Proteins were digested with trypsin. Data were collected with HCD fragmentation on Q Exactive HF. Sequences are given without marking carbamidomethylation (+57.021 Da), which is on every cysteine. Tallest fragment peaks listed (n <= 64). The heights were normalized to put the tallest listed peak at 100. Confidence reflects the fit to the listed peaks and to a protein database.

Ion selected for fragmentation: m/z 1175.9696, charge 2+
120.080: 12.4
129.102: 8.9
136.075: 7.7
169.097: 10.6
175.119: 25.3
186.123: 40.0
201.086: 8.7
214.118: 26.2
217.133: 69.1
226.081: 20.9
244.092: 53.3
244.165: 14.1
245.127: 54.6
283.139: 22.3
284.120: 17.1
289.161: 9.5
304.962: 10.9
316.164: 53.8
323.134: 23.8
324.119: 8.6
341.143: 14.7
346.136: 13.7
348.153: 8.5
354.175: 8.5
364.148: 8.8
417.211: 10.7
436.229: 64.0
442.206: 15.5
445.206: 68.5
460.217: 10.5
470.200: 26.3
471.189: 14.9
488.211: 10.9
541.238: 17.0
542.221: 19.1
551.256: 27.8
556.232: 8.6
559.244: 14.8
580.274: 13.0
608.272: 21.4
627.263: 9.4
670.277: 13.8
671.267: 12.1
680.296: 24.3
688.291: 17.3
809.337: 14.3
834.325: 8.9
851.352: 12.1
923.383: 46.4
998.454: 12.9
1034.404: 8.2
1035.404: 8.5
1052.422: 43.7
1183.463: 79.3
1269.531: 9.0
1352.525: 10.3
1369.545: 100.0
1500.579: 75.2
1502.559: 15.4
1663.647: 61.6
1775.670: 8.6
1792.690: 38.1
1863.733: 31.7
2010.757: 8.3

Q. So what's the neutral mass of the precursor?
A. Evaluating 2 × (m/z − 1.00728) gives 2349.925 Da.

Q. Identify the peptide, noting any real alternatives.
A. ENPFAEYMWMENEEDFNR, confident

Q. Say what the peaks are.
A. {"120.080": "immonium F", "136.075": "immonium Y", "175.119": "y1", "201.086": "internal AE", "217.133": "internal PF-CO", "226.081": "b2-H2O", "244.092": "b2", "245.127": "internal PF", "289.161": "y2", "316.164": "internal PFA", "323.134": "b3-H2O", "324.119": "b3-NH3", "341.143": "b3", "346.136": "internal AEY-H2O", "348.153": "internal FAE", "364.148": "internal AEY", "436.229": "y3", "445.206": "internal PFAE", "460.217": "a4", "470.200": "b4-H2O", "471.189": "b4-NH3", "488.211": "b4", "541.238": "b5-H2O", "542.221": "b5-NH3", "551.256": "y4", "559.244": "b5", "608.272": "internal PFAEY", "670.277": "b6-H2O", "671.267": "b6-NH3", "680.296": "y5", "688.291": "b6", "809.337": "y6", "834.325": "b7-NH3", "851.352": "b7", "923.383": "y7", "1034.404": "y8-H2O", "1035.404": "y8-NH3", "1052.422": "y8", "1183.463": "y9", "1352.525": "y10-NH3", "1369.545": "y10", "1500.579": "y11", "1663.647": "y12", "1775.670": "y13-NH3", "1792.690": "y13", "1863.733": "y14"}

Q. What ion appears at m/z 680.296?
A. m/z 680.296: y5, the last 5 residues (EDFNR), charge 1+.

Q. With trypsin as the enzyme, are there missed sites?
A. Zero.